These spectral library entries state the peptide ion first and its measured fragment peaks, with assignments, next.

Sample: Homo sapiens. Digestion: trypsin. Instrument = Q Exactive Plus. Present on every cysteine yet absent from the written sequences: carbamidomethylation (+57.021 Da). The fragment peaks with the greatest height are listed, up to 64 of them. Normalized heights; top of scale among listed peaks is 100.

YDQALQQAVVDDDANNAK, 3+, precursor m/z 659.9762
(120.081 2)
(136.067 42)
(147.112 6) [y1]
(150.077 6)
(152.056 100)
(157.133 9) [AL-CO internal]
(166.072 3)
(169.097 2)
(175.118 6)
(185.127 8) [AL internal]
(187.108 2) [VD-CO internal]
(212.103 2)
(215.101 5) [VD internal]
(218.150 2) [y2]
(240.097 7)
(242.150 3) [LQ internal]
(244.092 2) [DQ internal]
(251.102 2) [a2]
(257.123 8) [QQ internal]
(279.096 8) [b2]
(306.046 3)
(311.134 8)
(312.047 7)
(313.185 2) [QAL internal]
(328.161 2) [QQA internal]
(330.059 3)
(332.193 4) [y3]
(346.087 6) [DDD internal]
(360.171 11)
(368.682 3)
(407.154 14) [b3]
(424.201 12)
(446.238 12) [y4]
(459.718 6)
(478.190 21) [b4]
(517.272 20) [y5]
(591.275 17) [b5]
(632.294 16) [y6]
(688.362 8)
(719.335 14) [b6]
(747.324 24) [y7]
(862.350 60) [y8]
(961.420 55) [y9]
(1060.496 15) [y10]
Reliability: firm, 99%

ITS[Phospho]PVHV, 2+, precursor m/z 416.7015
(120.081 2)
(124.534 2)
(125.107 2)
(127.050 2)
(129.102 10)
(136.075 4)
(138.066 2)
(142.123 19)
(147.112 12)
(152.107 3)
(157.098 8)
(159.092 4)
(169.134 4)
(175.119 7)
(187.144 28) [a2]
(197.128 8) [b2-H2O]
(199.181 2)
(207.972 2)
(209.139 2)
(215.138 8) [b2]
(231.424 2)
(237.134 13) [y2-H2O]
(251.153 2)
(255.145 100) [y2]
(260.195 4)
(260.647 3) [y5-H3PO4 2+]
(266.149 11)
(269.053 2) [TS[Phospho] internal]
(278.110 2)
(287.524 2)
(289.157 34)
(302.165 14)
(304.161 4)
(311.172 3) [y6-H3PO4 2+]
(316.163 4)
(331.200 2)
(334.186 9) [PVH internal]
(354.212 3) [y3]
(364.123 3) [b3-H2O]
(364.197 3)
(373.281 11)
(375.213 4)
(403.206 10)
(428.251 4)
(432.235 3)
(451.266 23) [y4]
(460.231 15)
(486.243 18)
(504.257 5)
(520.286 27) [y5-H3PO4]
(577.308 41)
(585.321 7)
(603.325 52)
(618.262 9) [y5]
(621.336 19) [y6-H3PO4]
(719.307 13) [y6]
Reliability: firm, 99%

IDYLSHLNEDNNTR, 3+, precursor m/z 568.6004
(120.081 14)
(129.102 25)
(136.070 56)
(147.113 11)
(152.056 100)
(157.133 6)
(173.128 11)
(175.118 19) [y1]
(183.112 20)
(185.092 4)
(201.123 34) [a2]
(207.088 4) [SH-H2O internal]
(225.098 20) [SH internal]
(229.118 20) [b2]
(233.164 11)
(244.165 14)
(258.122 4)
(261.158 4)
(272.171 58)
(274.102 7)
(279.097 13) [DY internal]
(300.117 3)
(320.171 5) [LSH-H2O internal]
(338.182 20) [LSH internal]
(355.178 6)
(390.206 5) [y3]
(430.699 19)
(470.239 9)
(504.251 31) [y4]
(519.228 15)
(553.754 21)
(556.757 46) [y9 2+]
(591.264 12) [y10-H2O 2+]
(600.271 22) [y10 2+]
(602.351 27)
(619.282 24) [y5]
(635.276 9)
(656.814 12) [y11 2+]
(709.894 9)
(738.347 15) [y12 2+]
(748.324 11) [y6]
(761.353 14)
(795.861 22) [y13 2+]
(862.364 73) [y7]
(975.445 63) [y8]
(1112.506 17) [y9]
Reliability: good, 90%

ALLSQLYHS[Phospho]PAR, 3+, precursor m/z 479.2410
(120.081 1)
(129.102 2)
(136.073 9) [immonium Y]
(157.133 100) [a2]
(173.128 5) [LS-CO internal]
(175.119 19) [y1]
(185.128 37) [b2]
(199.071 2)
(199.180 8) [LL-CO internal]
(201.122 5) [LS internal]
(214.153 2)
(216.097 30) [SQ internal]
(226.081 2)
(227.174 2) [LL internal]
(246.156 2) [y2]
(275.147 6) [y5-H3PO4 2+]
(311.170 9) [LSQ-H2O internal]
(324.137 10) [y5 2+]
(329.181 22) [LSQ internal]
(343.208 49) [y3]
(405.668 3) [y6 2+]
(412.228 20) [y4-H3PO4]
(462.210 8) [y7 2+]
(468.245 6)
(468.740 12)
(494.241 6)
(510.205 10) [y4]
(517.724 16) [y8-NH3 2+]
(520.765 31) [y9-H3PO4 2+]
(525.756 4)
(529.771 6)
(543.232 6)
(549.288 53) [y5-H3PO4]
(569.754 31) [y9 2+]
(577.309 30) [y10-H3PO4 2+]
(586.312 8)
(647.265 9) [y5]
(712.351 50) [y6-H3PO4]
(730.361 7)
(810.328 16) [y6]
(825.432 33) [y7-H3PO4]
Reliability: firm, 99%